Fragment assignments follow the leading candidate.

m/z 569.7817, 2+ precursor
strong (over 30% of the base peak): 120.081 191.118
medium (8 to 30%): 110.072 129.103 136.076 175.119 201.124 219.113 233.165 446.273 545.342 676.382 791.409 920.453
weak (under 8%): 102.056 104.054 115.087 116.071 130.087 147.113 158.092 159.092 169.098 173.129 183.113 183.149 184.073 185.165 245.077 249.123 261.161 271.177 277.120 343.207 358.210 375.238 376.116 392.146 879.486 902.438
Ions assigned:
immonium F	120.081
a2	191.118
y8	920.453
y7	791.409
y1	175.119
y4	446.273
y6	676.382
y5	545.342
b2	219.113
internal SL	201.124
y1-NH3	158.092
y3	375.238
internal FE-CO	249.123
y8-H2O	902.438
immonium E	102.056
internal FED	392.146
internal ED	245.077
internal SL-H2O	183.113
internal FE	277.120
immonium M	104.054
y2-NH3	271.177
y3-NH3	358.210
internal EDM	376.116
internal SL-CO	173.129
Possible peptides:
1. AFEDMVASLR: 0.99
Mods: none | Molecular formula: C49H79N13O16S | Theoretical neutral mass: 1137.5488 Da | Bonds covered: 7 of 9 | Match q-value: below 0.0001 | Source protein: Large ribosomal subunit protein bL17m (mrpl8, Q1K8C8) | Position in protein: 165-174 | Organism: Neurospora crassa | Residues whose order the peaks leave open: A1-F2, S8-L9

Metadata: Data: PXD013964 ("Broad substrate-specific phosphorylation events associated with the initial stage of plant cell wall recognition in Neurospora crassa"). Species of origin: Neurospora crassa. Recorded for this sample: strain: FGSC 2489; genotype: wild type; medium: Vogel's salts, pre-grown on 2% sucrose; treatment: D-galacturonic acid + L-rhamnose; dose: 1 mM each; time: 2 minute. Digestion was done with trypsin. The mass spectrometer used for acquisition was Q Exactive.